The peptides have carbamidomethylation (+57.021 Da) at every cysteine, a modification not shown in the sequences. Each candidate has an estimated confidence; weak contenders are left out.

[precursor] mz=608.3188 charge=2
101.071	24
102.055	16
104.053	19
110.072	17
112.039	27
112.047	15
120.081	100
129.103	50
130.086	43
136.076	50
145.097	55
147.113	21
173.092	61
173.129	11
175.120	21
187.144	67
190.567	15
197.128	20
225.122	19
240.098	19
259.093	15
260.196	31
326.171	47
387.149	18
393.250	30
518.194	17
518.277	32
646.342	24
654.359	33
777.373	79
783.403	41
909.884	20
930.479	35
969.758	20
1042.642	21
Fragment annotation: 101.071 -> Q immonium | 102.055 -> E immonium | 104.053 -> M immonium | 112.039 -> b1 | 129.103 -> y1-H2O | 130.086 -> y1-NH3 | 147.113 -> y1 | 197.128 -> a2 | 225.122 -> b2 | 260.196 -> y2 | 326.171 -> b3 | 387.149 -> int. QEE | 518.277 -> y4 | 646.342 -> y5 | 777.373 -> y6
Match: (-17.03)-QLTLMQEELK [0.99]
PTMs: cyclisation to pyroglutamate on the N-terminus
Elemental formula: C53H90N12O18S
Calculated mass: 1214.6217 Da
Bond coverage: 8 of 9
Measured neutral mass: 1214.623 Da
Stretches of unproven order: none

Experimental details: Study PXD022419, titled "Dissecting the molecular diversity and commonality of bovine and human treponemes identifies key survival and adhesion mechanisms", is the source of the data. Experimental condition: organism: Treponema pedis; material: cell pellet. Digested with trypsin. Recorded on Q Exactive.